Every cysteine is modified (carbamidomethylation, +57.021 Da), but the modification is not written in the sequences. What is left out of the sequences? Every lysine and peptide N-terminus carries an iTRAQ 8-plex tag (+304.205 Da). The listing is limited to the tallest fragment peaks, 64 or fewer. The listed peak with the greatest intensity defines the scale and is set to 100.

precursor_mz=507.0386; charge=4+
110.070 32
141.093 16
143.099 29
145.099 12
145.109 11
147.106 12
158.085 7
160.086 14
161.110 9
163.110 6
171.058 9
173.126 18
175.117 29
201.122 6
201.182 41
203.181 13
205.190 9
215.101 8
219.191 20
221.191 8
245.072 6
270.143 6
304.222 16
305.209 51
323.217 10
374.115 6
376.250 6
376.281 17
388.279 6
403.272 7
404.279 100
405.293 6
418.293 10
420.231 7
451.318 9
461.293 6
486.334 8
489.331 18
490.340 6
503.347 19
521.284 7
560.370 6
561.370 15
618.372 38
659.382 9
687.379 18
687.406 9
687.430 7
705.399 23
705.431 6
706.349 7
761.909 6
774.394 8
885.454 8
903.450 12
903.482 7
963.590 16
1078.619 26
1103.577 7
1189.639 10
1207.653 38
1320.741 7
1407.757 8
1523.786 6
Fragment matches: y1 +R (175.117), y5 (963.590), y6 +D (1078.619), y7 +E (1207.653), y8 +I (1320.741), y9 +S (1407.757), y10^2+ +D (761.909), b1 +V (404.279), b2 +V (503.347), b3 +D (618.372), b4 +S (705.399), y7-H2O (1189.639), b4-H2O (687.406), a1 (376.281), internal EDE (374.115), cleaved tag (305.209)
Rank 1: VVDSIEDEVQKR (confidence 99%)
Formula: C73[13C]14H149N23[15N]2O29 | Monoisotopic mass: 2024.1363 Da | Matched intensity: 43%

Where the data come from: The biological source of the sample is Mus musculus. Experimental condition: material: cultured fibroblast cells; time: 24 h treatment; medium: DMEM with 10% fetal bovine serum; mixed in run: normal NIH-3T3 and Ras-transformed NIH-3T3 cells treated with vehicle (DMSO), geldanamycin, PU-H71 or pochoxime A. Cleaved with trypsin. Instrument | TripleTOF 5600.